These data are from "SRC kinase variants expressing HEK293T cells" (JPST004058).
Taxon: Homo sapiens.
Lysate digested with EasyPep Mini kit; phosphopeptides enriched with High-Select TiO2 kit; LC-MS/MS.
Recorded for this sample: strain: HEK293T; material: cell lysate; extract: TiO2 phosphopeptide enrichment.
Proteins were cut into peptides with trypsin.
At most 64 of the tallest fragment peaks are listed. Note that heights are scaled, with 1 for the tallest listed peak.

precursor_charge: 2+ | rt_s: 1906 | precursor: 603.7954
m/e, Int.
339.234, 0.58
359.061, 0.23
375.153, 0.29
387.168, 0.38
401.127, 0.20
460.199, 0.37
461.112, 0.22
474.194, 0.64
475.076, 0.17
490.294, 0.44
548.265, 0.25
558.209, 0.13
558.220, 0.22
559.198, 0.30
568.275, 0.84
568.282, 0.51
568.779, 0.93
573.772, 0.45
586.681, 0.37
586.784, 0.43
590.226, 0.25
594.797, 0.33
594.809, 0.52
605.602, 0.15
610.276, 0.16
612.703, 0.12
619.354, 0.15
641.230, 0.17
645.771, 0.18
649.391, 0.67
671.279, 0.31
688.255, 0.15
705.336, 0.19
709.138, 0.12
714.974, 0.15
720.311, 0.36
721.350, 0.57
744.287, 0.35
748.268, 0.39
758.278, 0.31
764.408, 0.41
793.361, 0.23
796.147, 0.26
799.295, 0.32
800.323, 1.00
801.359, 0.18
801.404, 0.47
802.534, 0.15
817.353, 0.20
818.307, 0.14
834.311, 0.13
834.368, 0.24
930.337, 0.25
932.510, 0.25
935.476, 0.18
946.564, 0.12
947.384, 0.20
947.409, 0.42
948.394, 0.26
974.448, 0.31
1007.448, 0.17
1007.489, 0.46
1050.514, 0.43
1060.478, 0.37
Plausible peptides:
#1 AKY[Phospho]DEIFLK (firm, 99%)
Modified residues: phosphorylation on Y3 | Elemental formula: C54H84N11O18P | Explained intensity: 27% | From protein: Epidermal growth factor receptor substrate 15 (EPS15, P42566) | Residues: 226-234 | Taxon: Homo sapiens | Neutral mass: 1205.576 Da | Order taken from the database: E5-I6
Peak identities:
m/z 474.194: b7++
m/z 568.275: y8++
m/z 568.779: y8++ iso1
m/z 594.797: parent-H2O++
m/z 649.391: y5
m/z 764.408: y6
m/z 800.323: b6
m/z 947.384: b7
m/z 1007.448: y7
m/z 1060.478: b8